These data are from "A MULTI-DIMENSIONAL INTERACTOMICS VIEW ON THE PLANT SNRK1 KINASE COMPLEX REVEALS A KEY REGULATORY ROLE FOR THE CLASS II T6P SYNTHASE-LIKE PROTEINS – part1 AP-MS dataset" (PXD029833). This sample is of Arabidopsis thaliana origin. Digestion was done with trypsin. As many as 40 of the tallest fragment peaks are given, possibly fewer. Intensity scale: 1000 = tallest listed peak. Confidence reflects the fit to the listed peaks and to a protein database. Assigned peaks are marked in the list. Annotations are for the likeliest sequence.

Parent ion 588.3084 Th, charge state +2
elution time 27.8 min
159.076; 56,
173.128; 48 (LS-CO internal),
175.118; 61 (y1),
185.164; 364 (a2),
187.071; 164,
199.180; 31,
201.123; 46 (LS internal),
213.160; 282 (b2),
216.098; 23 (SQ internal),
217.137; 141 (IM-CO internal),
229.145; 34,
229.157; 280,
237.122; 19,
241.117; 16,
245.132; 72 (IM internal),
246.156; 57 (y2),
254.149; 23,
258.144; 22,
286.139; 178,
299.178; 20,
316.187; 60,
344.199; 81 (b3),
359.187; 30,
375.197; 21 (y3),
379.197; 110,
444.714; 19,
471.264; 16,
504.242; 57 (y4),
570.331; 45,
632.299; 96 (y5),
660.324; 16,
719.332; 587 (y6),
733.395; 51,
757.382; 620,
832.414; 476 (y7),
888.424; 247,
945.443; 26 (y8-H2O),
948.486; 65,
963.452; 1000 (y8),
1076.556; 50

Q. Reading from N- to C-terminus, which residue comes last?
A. R, that is, arginine.

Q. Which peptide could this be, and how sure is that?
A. VIMLSQEEAR
Probability: 99%

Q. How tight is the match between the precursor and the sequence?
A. The m/z calculates to 588.3081, so the error is +0.5 ppm.

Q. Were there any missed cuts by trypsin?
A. Missed sites: 0.

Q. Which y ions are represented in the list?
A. y1, y2, y3, y4, y5, y6, y7 and y8.